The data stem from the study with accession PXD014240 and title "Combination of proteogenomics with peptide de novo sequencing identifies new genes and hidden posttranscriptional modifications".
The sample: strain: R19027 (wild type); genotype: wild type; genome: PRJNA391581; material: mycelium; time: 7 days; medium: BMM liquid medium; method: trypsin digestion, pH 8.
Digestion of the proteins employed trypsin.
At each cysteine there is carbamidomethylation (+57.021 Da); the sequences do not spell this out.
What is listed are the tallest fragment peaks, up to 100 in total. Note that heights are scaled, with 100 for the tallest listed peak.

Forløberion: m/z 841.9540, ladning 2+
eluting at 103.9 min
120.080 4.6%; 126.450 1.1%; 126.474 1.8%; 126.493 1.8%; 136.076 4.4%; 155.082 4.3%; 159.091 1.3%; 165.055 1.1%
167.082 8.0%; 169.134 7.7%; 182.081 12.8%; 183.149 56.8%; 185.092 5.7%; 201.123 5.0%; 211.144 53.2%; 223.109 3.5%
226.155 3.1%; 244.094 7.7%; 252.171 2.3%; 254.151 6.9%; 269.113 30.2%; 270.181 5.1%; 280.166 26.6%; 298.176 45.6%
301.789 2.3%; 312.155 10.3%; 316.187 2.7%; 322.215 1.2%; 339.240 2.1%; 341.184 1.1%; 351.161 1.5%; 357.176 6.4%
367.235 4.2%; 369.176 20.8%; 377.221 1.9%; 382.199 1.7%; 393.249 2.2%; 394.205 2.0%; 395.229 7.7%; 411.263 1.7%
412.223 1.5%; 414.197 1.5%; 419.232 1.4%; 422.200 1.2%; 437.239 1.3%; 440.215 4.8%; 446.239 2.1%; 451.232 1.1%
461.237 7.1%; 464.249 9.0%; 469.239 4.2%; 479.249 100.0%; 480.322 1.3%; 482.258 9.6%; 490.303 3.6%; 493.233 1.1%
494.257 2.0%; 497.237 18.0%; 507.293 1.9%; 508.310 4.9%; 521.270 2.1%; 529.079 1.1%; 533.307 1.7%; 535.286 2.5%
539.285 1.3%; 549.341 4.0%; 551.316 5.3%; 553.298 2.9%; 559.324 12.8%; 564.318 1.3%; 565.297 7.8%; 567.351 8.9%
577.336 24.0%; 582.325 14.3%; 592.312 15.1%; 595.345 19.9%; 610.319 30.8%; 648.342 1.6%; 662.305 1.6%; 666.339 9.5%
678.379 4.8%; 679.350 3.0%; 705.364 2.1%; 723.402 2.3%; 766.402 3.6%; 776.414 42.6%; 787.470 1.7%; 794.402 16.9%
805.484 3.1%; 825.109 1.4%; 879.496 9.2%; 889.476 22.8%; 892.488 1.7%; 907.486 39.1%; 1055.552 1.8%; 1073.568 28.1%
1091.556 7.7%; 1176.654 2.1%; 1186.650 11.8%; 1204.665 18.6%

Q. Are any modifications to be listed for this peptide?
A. No modification to report.

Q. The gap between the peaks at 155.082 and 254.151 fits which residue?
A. The gap is 99.069, which matches valine (V), residue mass 99.068.

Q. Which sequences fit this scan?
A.
* GPVDGAIPSIPSIPISY, probability 95%

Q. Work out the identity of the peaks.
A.
136.08,immonium Y
155.08,b2
167.08,int. PS-H2O
182.08,y1
183.15,int. IP-CO
185.09,int. PS
201.12,int. SI
211.14,int. IP
226.16,a3
244.09,int. DGA
254.15,b3
269.11,y2
280.17,int. IPS-H2O
298.18,int. IPS
312.16,int. PVD
341.18,a4
351.16,b4-H2O
357.18,int. DGAI
369.18,b4
382.20,y3
395.23,int. PSIP
411.26,int. IPSI
440.22,int. PVDGA
461.24,y4-H2O
469.24,a6
479.25,y4
482.26,int. PSIPS
497.24,b6
508.31,int. PSIPI
553.30,int. PVDGAI
582.33,a7
592.31,b7-H2O
595.35,int. PSIPSI
610.32,b7
776.41,y7
794.40,b9
879.50,a10
889.48,b10-H2O
907.49,b10
1073.57,y10
1091.56,b12
1176.65,a13
1186.65,y11
1204.67,b13

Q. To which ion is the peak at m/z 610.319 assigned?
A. It is b7 at m/z 610.319: the first 7 residues (GPVDGAI), charge 1+.

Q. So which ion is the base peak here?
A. m/z 479.249 is assigned as y4, that is, the last 4 residues (PISY), charge 1+.

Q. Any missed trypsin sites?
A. Zero.

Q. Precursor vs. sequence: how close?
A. Calculation gives m/z 841.9536, hence an error of +0.5 ppm.